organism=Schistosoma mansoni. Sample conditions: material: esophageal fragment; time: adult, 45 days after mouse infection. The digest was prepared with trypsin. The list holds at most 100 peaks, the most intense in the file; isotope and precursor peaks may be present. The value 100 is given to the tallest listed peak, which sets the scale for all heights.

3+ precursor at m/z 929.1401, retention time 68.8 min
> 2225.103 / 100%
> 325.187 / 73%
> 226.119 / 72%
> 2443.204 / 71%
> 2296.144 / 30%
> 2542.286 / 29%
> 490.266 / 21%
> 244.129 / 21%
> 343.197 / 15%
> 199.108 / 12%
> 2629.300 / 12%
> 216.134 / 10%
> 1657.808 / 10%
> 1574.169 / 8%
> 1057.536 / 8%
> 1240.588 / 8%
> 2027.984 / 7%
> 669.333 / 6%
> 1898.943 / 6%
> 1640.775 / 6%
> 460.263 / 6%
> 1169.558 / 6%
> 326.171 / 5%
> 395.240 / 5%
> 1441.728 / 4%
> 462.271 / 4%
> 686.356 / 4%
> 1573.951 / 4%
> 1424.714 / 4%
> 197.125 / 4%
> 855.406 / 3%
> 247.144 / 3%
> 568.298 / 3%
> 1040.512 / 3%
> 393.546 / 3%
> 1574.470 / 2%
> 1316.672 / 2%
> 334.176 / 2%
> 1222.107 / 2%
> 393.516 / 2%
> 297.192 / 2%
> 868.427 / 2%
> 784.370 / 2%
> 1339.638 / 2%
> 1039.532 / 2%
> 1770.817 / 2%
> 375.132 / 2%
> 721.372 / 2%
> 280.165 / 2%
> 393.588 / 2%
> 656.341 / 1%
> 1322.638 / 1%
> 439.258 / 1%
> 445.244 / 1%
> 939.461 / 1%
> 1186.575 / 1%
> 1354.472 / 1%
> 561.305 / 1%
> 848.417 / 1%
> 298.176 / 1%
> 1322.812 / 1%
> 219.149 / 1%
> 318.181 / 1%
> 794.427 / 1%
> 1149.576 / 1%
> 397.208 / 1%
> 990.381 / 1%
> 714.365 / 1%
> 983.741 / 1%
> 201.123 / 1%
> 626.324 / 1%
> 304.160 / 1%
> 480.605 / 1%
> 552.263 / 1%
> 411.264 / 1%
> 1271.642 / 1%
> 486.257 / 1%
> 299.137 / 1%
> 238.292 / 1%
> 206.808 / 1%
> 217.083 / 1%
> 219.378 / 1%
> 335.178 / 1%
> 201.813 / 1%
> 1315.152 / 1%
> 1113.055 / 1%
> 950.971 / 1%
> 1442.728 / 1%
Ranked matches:
1. (cam)-VSVFAPVELESEALAETAAQPERER [40%]
Precursor neutral mass: 2784.398 Da
Peak identities:
304.160  y2
460.263  y3
686.356  y5
1057.536  y9
1186.575  y10
1441.728  y13
721.372  y13^2
1657.808  y15
2225.103  y20
1113.055  y20^2
2296.144  y21
2443.204  y22
1222.107  y22^2
2542.286  y23
1271.642  y23^2
2629.300  y24
1315.152  y24^2
244.129  b2
343.197  b3
490.266  b4
561.305  b5
669.333  y5-NH3
868.427  y7-NH3
939.461  y8-NH3
1039.532  y9-H2O
1040.512  y9-NH3
1169.558  y10-NH3
1240.588  y11-NH3
1424.714  y13-NH3
1640.775  y15-NH3
226.119  b2-H2O
325.187  b3-H2O
216.134  a2
462.271  a4
217.083  int(ES)
219.149  int(VF-CO)
247.144  int(VF)
318.181  int(VFA)
326.171  int(PVE)
334.176  int(SVF)
397.208  int(APVE)
439.258  int(PVEL)
568.298  int(PVELE)
335.178  int(SVF) isotope
1442.728  y13 isotope